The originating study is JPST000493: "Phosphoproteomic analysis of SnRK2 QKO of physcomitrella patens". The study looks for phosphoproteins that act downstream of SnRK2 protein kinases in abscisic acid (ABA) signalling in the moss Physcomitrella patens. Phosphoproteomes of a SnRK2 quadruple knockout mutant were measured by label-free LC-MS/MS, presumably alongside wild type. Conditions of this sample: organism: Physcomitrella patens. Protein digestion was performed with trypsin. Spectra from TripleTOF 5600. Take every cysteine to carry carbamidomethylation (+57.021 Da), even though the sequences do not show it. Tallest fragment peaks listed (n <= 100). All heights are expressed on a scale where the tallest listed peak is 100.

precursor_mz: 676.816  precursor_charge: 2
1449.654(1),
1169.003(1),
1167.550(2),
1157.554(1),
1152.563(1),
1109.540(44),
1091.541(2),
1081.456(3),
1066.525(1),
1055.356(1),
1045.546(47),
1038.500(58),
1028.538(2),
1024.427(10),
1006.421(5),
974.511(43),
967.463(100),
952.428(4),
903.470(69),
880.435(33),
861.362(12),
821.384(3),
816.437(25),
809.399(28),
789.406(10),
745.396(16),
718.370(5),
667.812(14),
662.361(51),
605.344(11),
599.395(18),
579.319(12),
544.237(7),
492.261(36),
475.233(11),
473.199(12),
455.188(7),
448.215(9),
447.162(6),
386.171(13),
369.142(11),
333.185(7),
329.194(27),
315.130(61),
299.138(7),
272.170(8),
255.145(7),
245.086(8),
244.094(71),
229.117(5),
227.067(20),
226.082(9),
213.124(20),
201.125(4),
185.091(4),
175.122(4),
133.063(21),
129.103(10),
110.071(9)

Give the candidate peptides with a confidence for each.
DQAASAM[Oxidation]GIYGPR (99%)

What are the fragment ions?
y1+ 175.122
b2-H2O+ 226.082
b2-NH3+ 227.067
b2+ 244.094
y2-NH3+ 255.145
y2+ 272.170
b3+ 315.130
y3+ 329.194
b4-NH3+ 369.142
b4+ 386.171
b5-H2O+ 455.188
b5+ 473.199
y4-NH3+ 475.233
y4+ 492.261
b6+ 544.237
y5+ 605.344
y6+ 662.361
precursor-H2O++ 667.812
y7-CH4SO+ 745.396
y7+ 809.399
y8-CH4SO+ 816.437
b9+ 861.362
y8+ 880.435
y9-CH4SO+ 903.470
y9+ 967.463
y10-CH4SO+ 974.511
b10-H2O+ 1006.421
b10+ 1024.427
y10+ 1038.500
y11-CH4SO+ 1045.546
b11+ 1081.456
y11-H2O+ 1091.541
y11+ 1109.540